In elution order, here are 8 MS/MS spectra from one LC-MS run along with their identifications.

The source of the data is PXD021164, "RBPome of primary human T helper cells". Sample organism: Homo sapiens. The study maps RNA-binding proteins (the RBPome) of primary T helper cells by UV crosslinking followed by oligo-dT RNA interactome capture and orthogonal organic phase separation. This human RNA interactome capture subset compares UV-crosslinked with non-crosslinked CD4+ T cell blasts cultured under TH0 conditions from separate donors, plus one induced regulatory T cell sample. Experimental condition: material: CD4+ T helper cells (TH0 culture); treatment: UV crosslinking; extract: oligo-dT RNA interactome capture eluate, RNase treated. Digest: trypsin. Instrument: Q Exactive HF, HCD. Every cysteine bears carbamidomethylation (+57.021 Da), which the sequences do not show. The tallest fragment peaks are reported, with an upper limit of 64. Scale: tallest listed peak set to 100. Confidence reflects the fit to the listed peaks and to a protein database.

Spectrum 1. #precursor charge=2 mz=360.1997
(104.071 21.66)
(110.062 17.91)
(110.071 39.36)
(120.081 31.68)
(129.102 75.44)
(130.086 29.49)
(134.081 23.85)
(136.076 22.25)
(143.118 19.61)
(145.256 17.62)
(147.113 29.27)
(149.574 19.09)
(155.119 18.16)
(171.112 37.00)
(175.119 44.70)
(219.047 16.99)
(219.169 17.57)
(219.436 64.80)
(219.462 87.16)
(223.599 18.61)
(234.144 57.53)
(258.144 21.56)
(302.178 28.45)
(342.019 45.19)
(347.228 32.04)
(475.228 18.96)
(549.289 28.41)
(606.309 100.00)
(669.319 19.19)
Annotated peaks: 129.102 y1-H2O, 130.086 y1-NH3, 143.118 a2, 147.113 y1, 171.112 b2, 234.144 y2, 258.144 b3, 347.228 y3, 549.289 y5, 606.309 y6
Suggested sequence: LGSDISK, 0.99
Molecular formula: C30H54N8O12; Neutral mass: 718.385 Da

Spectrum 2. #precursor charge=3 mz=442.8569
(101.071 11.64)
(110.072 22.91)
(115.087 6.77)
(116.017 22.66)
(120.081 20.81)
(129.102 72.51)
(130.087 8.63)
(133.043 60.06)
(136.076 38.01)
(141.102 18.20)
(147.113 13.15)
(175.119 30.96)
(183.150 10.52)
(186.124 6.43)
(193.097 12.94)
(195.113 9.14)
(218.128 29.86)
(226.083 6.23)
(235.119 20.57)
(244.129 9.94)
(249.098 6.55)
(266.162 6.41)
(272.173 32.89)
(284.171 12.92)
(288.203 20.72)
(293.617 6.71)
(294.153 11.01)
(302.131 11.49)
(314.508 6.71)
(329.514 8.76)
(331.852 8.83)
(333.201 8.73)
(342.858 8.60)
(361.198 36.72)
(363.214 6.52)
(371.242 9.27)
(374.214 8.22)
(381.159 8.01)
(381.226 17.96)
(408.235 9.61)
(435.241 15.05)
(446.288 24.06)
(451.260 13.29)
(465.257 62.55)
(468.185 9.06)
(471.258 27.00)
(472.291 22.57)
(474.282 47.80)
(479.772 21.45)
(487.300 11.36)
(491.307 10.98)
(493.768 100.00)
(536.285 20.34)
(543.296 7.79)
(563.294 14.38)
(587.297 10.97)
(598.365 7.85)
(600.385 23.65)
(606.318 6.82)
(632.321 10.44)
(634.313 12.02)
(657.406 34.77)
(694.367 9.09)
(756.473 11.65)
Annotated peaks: 110.072 H immonium, 133.043 C(cam) immonium, 136.076 Y immonium, 175.119 y1, 226.083 b2-H2O, 288.203 y2, 371.242 y3-CH4SO, 381.159 b3, 435.241 y3, 468.185 b4, 472.291 y4-CH4SO, 536.285 y4, 632.321 y5-CH4SO
Suggested sequence: NEHSYCTM[+15.9949]IR, 0.90
Molecular formula: C53H83N17O19S2; Neutral mass: 1325.549 Da

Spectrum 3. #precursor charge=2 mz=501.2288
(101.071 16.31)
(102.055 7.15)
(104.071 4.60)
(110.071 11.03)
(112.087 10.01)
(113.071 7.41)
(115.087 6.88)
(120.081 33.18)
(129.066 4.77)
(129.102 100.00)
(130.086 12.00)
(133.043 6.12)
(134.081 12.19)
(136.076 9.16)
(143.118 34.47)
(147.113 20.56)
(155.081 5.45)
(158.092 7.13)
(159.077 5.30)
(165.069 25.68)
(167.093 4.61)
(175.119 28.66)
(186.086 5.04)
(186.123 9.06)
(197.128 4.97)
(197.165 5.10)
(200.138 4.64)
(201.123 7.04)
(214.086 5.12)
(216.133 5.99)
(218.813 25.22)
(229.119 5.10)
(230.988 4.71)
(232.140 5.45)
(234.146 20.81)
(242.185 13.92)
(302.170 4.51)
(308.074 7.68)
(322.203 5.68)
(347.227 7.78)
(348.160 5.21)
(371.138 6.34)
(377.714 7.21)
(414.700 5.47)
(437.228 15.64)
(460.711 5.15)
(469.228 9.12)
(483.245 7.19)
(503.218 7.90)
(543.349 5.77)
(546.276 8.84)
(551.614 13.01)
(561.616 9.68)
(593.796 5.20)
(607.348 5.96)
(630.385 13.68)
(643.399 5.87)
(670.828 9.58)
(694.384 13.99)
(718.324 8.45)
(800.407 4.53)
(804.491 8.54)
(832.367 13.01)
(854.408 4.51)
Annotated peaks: 129.102 y1-H2O, 130.086 y1-NH3, 133.043 C(cam) immonium, 147.113 y1, 216.133 y2-H2O, 234.146 y2, 308.074 b2, 347.227 y3, 469.228 parent-CH4SO^2, 543.349 y5-CH4SO, 607.348 y5, 630.385 y6-CH4SO, 694.384 y6, 854.408 y7
Suggested sequence: M[+15.9949]CSLM[+15.9949]LSK, 0.90
Molecular formula: C39H72N10O14S3; Neutral mass: 1000.443 Da

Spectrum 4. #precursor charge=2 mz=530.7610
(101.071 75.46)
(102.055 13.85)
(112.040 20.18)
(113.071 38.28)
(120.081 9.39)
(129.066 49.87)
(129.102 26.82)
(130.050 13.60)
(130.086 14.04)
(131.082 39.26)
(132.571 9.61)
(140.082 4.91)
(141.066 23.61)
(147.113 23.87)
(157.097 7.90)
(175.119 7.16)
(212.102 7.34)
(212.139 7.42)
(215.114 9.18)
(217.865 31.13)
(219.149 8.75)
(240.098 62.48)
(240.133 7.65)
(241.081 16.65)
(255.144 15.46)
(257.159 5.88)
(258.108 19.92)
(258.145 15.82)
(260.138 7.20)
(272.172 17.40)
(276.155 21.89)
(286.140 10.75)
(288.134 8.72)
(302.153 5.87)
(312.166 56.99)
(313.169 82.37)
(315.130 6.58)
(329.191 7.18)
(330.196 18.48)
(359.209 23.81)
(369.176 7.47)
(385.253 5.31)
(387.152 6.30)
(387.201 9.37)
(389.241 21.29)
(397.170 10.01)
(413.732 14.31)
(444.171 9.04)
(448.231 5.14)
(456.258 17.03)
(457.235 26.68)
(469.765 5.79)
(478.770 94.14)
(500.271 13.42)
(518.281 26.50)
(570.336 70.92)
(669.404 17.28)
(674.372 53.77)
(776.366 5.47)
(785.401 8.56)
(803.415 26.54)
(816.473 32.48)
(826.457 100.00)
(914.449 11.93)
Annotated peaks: 101.071 Q immonium, 102.055 a1, 129.102 y1-H2O, 130.050 b1, 130.086 y1-NH3, 147.113 y1, 240.098 b2-H2O, 241.081 b2-NH3, 258.108 b2, 258.145 y2-H2O, 276.155 y2, 286.140 internal EGV, 315.130 internal QEG, 387.152 b3, 389.241 y3, 444.171 b4, 457.235 y8-H2O^2, 500.271 y4-H2O, 518.281 y4, 674.372 y6, 785.401 y7-H2O, 803.415 y7, 914.449 y8-NH3
Suggested sequence: [+42.0106]-SQEGVELEK, 0.99
Molecular formula: C44H73N11O19; Neutral mass: 1059.507 Da

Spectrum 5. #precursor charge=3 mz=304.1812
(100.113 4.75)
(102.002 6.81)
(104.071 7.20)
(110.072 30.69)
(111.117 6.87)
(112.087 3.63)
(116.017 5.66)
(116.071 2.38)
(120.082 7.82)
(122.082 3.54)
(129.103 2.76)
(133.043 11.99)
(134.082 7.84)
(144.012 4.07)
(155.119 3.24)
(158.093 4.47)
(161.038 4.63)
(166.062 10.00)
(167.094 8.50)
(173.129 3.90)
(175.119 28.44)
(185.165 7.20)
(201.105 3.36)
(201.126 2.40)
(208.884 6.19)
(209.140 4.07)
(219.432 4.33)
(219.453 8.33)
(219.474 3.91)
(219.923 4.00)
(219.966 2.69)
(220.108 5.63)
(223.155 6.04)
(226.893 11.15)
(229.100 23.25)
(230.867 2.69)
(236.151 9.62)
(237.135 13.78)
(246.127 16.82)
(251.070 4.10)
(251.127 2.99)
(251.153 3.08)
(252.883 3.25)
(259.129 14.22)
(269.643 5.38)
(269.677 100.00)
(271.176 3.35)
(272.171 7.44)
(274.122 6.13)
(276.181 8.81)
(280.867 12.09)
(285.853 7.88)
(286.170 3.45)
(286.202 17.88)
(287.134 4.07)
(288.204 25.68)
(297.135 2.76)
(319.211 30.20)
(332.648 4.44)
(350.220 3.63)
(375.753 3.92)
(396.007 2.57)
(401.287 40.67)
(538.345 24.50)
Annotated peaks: 110.072 H immonium, 112.087 R-NH3 immonium, 133.043 a1, 158.093 y1-NH3, 175.119 y1, 209.140 internal VH-CO, 223.155 internal HI-CO, 237.135 internal VH, 246.127 a2, 251.153 internal HI, 269.677 y4^2, 271.176 y2-NH3, 274.122 b2, 288.204 y2, 319.211 y5^2, 350.220 internal LVH, 375.753 y6^2, 401.287 y3, 538.345 y4
Suggested sequence: CLVHILR, 0.99
Molecular formula: C40H71N13O9S; Neutral mass: 909.522 Da

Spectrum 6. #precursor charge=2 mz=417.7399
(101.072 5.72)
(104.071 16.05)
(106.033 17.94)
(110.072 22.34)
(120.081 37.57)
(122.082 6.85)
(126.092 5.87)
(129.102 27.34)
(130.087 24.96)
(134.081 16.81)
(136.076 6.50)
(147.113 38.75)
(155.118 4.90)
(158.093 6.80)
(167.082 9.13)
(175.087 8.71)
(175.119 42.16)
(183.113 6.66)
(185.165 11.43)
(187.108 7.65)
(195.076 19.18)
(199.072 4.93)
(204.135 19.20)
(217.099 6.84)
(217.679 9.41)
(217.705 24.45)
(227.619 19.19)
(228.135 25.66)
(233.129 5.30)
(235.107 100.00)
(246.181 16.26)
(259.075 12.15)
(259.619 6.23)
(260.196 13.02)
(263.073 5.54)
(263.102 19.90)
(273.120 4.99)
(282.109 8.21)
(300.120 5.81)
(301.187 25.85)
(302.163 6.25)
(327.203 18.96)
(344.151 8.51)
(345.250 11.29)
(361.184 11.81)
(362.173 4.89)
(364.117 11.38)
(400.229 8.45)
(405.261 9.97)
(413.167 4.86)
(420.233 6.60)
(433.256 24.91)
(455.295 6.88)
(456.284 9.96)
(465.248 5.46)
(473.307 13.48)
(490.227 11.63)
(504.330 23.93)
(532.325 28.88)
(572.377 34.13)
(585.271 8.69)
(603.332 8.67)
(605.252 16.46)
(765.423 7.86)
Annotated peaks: 101.072 Q immonium, 120.081 F immonium, 129.102 y1-H2O, 130.087 y1-NH3, 147.113 y1, 235.107 a2, 246.181 y2, 263.102 b2, 327.203 internal VQV, 345.250 y3, 362.173 b3, 455.295 y4-H2O, 456.284 y4-NH3, 473.307 y4, 490.227 b4, 572.377 y5
Suggested sequence: DFVQVVK, 0.98
Molecular formula: C39H63N9O11; Neutral mass: 833.465 Da

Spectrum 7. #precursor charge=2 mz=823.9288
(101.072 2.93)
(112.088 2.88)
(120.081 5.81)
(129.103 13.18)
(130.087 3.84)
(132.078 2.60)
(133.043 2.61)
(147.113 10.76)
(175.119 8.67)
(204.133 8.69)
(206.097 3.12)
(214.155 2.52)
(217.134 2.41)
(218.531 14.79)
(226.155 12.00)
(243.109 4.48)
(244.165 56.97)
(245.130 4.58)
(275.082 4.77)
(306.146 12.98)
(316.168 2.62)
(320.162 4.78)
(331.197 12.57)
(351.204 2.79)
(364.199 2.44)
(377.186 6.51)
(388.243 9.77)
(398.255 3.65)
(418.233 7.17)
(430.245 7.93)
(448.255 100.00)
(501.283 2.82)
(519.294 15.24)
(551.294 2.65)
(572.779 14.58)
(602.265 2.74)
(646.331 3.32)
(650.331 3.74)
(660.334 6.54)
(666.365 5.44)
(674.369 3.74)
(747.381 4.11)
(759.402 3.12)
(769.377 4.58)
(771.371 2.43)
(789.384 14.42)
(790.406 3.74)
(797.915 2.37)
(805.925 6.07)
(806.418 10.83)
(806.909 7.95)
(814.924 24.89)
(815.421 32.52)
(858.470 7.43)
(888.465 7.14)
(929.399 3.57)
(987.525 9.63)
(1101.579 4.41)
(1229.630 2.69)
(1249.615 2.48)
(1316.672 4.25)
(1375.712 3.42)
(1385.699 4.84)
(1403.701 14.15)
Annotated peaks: 101.072 a1, 112.088 R-NH3 immonium, 120.081 F immonium, 129.103 y1-H2O, 130.087 y1-NH3, 147.113 y1, 214.155 a2, 226.155 y2-H2O, 243.109 internal NQ, 244.165 y2, 331.197 y3, 398.255 b3, 418.233 y4, 551.294 b9^2, 650.331 b11-NH3^2, 660.334 y6, 674.369 b5, 759.402 y7, 771.371 b6-H2O, 789.384 b6, 814.924 parent-H2O^2, 815.421 parent-NH3^2, 858.470 y8, 888.465 b7, 987.525 b8, 1101.579 b9, 1229.630 b10, 1249.615 y11, 1316.672 b11, 1375.712 a12, 1385.699 b12-H2O, 1403.701 b12
Suggested sequence: QLRFEDVVNQSSPK, 0.99
Molecular formula: C71H115N21O24; Neutral mass: 1645.843 Da

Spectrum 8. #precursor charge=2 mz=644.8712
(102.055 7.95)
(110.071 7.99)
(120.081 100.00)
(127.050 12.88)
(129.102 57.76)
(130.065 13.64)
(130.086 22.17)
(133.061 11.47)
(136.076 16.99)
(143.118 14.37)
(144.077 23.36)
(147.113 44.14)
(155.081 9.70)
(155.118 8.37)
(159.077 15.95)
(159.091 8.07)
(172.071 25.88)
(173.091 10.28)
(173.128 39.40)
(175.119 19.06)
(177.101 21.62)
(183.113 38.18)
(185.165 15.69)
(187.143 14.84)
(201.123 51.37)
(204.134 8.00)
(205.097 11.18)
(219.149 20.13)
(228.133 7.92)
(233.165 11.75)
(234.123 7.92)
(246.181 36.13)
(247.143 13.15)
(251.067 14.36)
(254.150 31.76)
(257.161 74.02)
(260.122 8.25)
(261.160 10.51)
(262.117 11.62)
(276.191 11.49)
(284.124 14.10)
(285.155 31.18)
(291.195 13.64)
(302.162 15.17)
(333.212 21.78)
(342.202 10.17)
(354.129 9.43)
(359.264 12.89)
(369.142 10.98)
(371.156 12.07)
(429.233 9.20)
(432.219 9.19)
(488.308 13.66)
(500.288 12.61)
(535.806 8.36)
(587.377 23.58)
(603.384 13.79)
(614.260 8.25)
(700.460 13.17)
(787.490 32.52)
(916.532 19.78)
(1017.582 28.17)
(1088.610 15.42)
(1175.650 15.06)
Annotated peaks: 102.055 E immonium, 129.102 y1-H2O, 130.086 y1-NH3, 147.113 y1, 173.128 a2, 183.113 b2-H2O, 201.123 b2, 246.181 y2, 254.150 b3-H2O, 260.122 internal SAT, 342.202 internal IVE, 359.264 y3, 429.233 internal ESIV, 488.308 y4, 500.288 y9-H2O^2, 535.806 y10-H2O^2, 587.377 y5, 700.460 y6, 787.490 y7, 916.532 y8, 1017.582 y9, 1088.610 y10, 1175.650 y11
Suggested sequence: LSATESIVEIVK, 0.99
Molecular formula: C57H101N13O20; Neutral mass: 1287.728 Da